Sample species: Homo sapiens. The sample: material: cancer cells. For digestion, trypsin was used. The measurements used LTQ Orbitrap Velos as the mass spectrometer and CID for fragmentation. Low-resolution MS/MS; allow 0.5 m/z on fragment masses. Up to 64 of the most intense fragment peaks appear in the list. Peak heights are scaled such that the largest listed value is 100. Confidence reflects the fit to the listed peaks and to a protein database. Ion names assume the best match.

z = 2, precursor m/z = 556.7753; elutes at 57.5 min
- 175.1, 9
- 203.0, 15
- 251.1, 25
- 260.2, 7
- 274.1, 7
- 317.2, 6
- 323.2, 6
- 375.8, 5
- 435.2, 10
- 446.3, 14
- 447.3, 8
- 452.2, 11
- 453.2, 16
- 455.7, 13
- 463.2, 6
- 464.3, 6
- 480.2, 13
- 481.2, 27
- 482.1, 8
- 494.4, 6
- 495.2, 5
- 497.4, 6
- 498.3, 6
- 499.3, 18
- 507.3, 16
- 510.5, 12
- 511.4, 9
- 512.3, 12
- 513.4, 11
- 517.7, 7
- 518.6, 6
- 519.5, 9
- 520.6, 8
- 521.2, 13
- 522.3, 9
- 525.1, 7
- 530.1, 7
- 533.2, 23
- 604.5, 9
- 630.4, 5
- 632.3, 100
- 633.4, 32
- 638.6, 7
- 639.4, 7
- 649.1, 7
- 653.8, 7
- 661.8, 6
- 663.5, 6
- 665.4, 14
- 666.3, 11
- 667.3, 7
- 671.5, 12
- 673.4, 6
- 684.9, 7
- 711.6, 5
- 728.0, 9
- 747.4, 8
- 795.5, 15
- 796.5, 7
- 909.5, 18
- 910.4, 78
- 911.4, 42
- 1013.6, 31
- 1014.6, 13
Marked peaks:
a2 175.1
b2 203.0
y2 260.2
y3 446.3
a4 453.2
y7++ 455.7
b4-H2O 463.2
b4 481.2
b4 isotope 482.1
y8-H2O++ 498.3
y8++ 507.3
y4 533.2
y5 632.3
y5 isotope 633.4
y6 795.5
y6 isotope 796.5
y7 910.4
y7 isotope 911.4
y8 1013.6
y8 isotope 1014.6
Interpretation: VCN[+0.9840]YVSWIK - moderate